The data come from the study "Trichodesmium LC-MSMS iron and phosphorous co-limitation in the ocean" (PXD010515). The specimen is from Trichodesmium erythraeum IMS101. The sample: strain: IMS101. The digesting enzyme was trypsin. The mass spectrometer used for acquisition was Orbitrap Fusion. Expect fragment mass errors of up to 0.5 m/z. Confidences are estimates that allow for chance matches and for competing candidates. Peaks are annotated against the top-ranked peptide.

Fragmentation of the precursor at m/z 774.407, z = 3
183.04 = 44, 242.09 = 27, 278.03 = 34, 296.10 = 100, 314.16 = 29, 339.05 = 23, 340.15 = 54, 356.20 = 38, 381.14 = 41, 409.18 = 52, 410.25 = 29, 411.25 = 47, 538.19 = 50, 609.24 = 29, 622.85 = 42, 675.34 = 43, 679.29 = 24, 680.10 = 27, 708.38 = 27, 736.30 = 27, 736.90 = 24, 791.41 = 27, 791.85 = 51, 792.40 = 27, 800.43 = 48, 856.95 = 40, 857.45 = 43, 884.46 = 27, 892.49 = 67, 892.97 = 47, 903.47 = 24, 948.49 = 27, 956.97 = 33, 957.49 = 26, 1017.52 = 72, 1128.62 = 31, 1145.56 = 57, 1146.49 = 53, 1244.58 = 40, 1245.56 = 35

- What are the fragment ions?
  296.10 is b3, 409.18 is b4, 538.19 is b5, 609.24 is b6, 622.85 is y10 2+, 675.34 is y5, 679.29 is y11 2+, 708.38 is y18 3+, 736.30 is y12 2+, 791.41 is y13-H2O 2+, 800.43 is y13 2+, 857.45 is y14 2+, 892.49 is y15 2+, 903.47 is y7, 948.49 is y16-NH3 2+ or y16-H2O 2+, 956.97 is y16 2+, 1017.52 is y8, 1145.56 is y9, 1244.58 is y10, 1245.56 is y10 iso1

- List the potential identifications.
  [Gln->pyro-Glu]-QSPLEALQNLVQNLDEKDRK (0.99)

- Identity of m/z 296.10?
  For m/z 296.10, the assignment is b3: the first 3 residues (QSP), charge 1+.

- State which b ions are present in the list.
  b3, b4, b5 and b6.

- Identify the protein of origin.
  FIST C-domain domain-containing protein (Tery_3390, Q10Z33), residues 244 to 263.